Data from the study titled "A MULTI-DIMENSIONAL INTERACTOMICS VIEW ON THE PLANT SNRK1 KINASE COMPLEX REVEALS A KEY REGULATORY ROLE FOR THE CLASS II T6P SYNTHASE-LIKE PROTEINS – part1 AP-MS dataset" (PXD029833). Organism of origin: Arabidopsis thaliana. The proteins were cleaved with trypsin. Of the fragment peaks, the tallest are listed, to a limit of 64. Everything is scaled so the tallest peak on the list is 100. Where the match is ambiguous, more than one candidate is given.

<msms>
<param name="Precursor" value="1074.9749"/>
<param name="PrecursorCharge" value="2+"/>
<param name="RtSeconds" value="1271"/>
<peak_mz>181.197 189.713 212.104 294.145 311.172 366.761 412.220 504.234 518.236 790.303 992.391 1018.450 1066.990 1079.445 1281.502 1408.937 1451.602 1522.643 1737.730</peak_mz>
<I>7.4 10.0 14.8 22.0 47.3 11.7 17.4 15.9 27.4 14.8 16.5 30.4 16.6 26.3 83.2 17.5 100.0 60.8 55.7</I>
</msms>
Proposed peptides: {"NPVTNTAGLSDSSTGNDNNDR": "90%"}
Monoisotopic mass: 2147.9315 Da | Precursor mass error: +1.7 ppm | Intensity explained: 76% | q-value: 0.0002 | Precursor neutral mass: 2147.935 Da | Order taken from the database: N1-P2, N5-T6, G8-L9, S10-D11, S12-D17, N18-R21
Ions assigned: 212.104 b2; 294.145 b3-NH3; 311.172 b3; 412.220 b4; 518.236 y4; 1079.445 y10; 1281.502 y12; 1451.602 y14; 1522.643 y15; 1737.730 y17